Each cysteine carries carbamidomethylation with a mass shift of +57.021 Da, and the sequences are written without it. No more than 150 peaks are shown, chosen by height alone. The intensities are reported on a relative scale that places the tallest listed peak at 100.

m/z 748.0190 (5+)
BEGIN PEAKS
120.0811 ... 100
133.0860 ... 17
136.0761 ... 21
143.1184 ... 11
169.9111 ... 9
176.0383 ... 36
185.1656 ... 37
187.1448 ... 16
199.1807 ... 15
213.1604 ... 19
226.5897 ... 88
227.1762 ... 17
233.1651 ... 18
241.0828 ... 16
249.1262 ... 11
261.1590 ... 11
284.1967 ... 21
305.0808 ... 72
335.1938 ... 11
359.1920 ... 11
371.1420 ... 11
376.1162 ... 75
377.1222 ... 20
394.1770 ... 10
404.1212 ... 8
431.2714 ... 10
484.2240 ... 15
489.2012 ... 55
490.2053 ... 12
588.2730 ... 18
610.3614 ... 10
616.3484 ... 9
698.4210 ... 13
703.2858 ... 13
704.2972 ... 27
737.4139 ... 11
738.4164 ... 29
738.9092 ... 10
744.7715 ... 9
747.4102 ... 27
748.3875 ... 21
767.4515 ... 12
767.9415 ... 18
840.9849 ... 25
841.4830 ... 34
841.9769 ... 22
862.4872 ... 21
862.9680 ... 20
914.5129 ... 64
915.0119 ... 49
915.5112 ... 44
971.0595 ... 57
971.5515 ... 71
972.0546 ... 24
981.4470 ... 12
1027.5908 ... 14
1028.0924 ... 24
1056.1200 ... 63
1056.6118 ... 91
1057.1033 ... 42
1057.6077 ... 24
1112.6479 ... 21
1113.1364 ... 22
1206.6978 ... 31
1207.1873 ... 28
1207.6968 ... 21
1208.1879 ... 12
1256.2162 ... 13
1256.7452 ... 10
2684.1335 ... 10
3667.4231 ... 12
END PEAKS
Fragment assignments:
335.1938 y3 +STK
767.4515 y13(2+)
840.9849 y14(2+) +F
914.5129 y15(2+) +F
971.0595 y16(2+) +I
1027.5908 y17(2+) +I
1056.1200 y18(2+) +G
1112.6479 y19(2+) +L
1206.6978 y21(2+) +ST
1256.2162 y22(2+) +V
176.0383 b1 +(+27.99)-M(+15.99)
305.0808 b2 +E
376.1162 b3 +A
489.2012 b4 +L
588.2730 b5 +V
241.0828 b2-CH4SO
981.4470 b8-H2O
185.1656 int(LV-CO)
199.1807 int(LL-CO)
213.1604 int(LV)
227.1762 int(LL)
233.1651 int(FL-CO)
249.1262 int(TF)
261.1590 int(FL)
284.1967 int(ALV)
359.1920 int(STLG)
120.0811 immonium F
136.0761 immonium Y
377.1222 b3 13C
490.2053 b4 13C
841.4830 y14(2+) 13C
915.0119 y15(2+) 13C
915.5112 y15(2+) 13C2
1028.0924 y17(2+) 13C
First choice: (+27.99)-M(+15.99)EALVYTFLLVSTLGIIFFAIFFREPPKISTK (40%); or other (60%)

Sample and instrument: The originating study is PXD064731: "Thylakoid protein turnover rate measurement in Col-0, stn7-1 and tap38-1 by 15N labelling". Sample from Arabidopsis thaliana. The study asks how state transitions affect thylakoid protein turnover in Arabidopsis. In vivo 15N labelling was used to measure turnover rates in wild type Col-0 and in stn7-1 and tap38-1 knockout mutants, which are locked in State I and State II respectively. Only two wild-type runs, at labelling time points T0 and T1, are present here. Sample conditions: strain: Col-0; genotype: wild type; treatment: 15N metabolic labelling. Proteins were proteolysed with trypsin. Fragmentation: HCD; instrument: Orbitrap Exploris 240.